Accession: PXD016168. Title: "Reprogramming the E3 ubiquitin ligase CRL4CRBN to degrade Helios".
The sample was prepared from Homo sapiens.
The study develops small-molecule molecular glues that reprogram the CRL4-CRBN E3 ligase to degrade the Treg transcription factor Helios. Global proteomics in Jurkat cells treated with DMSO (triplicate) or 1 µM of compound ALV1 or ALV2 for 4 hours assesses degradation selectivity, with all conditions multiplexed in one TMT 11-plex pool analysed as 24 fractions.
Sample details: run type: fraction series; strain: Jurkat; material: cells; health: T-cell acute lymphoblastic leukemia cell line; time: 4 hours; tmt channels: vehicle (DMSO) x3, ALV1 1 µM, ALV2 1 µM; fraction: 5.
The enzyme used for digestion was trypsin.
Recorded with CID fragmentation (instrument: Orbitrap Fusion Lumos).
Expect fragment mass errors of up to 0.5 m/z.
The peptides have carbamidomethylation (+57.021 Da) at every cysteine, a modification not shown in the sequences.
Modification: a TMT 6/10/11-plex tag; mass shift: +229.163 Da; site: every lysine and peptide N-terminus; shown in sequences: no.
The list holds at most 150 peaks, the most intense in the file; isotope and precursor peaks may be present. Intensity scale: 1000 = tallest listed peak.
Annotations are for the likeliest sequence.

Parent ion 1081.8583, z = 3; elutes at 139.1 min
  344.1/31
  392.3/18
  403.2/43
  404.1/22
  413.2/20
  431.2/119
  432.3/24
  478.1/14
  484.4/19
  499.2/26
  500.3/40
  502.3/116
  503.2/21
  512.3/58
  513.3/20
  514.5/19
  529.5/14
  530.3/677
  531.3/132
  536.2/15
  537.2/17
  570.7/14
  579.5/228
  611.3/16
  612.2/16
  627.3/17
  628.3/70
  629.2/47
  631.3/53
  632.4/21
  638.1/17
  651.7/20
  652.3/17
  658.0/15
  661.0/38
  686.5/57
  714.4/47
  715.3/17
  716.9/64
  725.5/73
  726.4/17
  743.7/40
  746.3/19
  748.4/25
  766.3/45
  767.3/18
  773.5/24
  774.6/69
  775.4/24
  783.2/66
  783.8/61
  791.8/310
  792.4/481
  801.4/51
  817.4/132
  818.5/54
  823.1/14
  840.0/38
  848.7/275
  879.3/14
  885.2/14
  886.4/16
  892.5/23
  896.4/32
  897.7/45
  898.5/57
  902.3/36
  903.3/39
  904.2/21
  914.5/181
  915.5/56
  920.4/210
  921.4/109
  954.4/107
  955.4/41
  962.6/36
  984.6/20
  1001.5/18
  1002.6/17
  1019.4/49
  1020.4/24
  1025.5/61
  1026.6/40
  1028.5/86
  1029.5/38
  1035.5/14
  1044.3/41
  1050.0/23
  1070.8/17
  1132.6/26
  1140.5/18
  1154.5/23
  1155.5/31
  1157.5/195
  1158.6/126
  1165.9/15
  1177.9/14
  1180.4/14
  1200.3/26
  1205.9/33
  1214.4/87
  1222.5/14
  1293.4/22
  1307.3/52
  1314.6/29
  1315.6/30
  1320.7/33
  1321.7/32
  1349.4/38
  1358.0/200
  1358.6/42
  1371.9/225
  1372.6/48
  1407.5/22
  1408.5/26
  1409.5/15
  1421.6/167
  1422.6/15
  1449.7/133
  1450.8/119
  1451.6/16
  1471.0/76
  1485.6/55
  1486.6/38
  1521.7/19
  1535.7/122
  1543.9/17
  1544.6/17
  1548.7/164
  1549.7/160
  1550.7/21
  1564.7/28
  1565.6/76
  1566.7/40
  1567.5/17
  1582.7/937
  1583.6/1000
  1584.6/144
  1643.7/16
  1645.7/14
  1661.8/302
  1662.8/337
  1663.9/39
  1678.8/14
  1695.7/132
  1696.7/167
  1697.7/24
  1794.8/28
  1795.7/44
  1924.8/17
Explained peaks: b1 (344.1) | b2 (431.2) | b2 M+1 (432.3) | y4 (502.3) | y4 M+1 (503.2) | b3-H2O (512.3) | b3-H2O M+1 (513.3) | b3 (530.3) | b3 M+1 (531.3) | b9 2+ (579.5) | y5 (631.3) | y5 M+1 (632.4) | b5 (714.4) | b5 M+1 (715.3) | y13 2+ (791.8) | b6 (801.4) | y6 (817.4) | y6 M+1 (818.5) | y14 2+ (848.7) | b7-H2O (896.4) | b7 (914.5) | b7 M+1 (915.5) | y7 (954.4) | y7 M+1 (955.4) | y16 2+ (962.6) | y8 (1025.5) | y8 M+1 (1026.6) | b8 (1028.5) | b8 M+1 (1029.5) | y9 (1154.5) | b9 (1157.5) | b9 M+1 (1158.6) | b20 2+ (1214.4) | b21 2+ (1307.3) | y10 (1314.6) | y10 M+1 (1315.6) | b10 (1320.7) | b10 M+1 (1321.7) | y23 2+ (1358.0) | b22 2+ (1371.9) | b23 2+ (1421.6) | b11 (1449.7) | y12 (1485.6) | y12 M+1 (1486.6) | b25 2+ (1535.7) | b12 (1548.7) | b12 M+1 (1549.7) | y13-H2O (1564.7) | y13-NH3 (1565.6) | y13-NH3 M+1 (1566.7) | y13 (1582.7) | y13 M+1 (1583.6) | b13 (1661.8) | b13 M+1 (1662.8) | y14 (1695.7) | y14 M+1 (1696.7) | y15 (1794.8)
Leading candidate: NSVPSSLNEYEVLPNGCEAHWEVVER (very high)
Modifications: only the fixed ones | Monoisotopic mass: 3242.5505 Da | Error: +0.8 ppm | Intensity explained: 69% | Bonds covered: 22 of 25 | Source protein: TBC1 domain family member 13 (TBC1D13, Q9NVG8)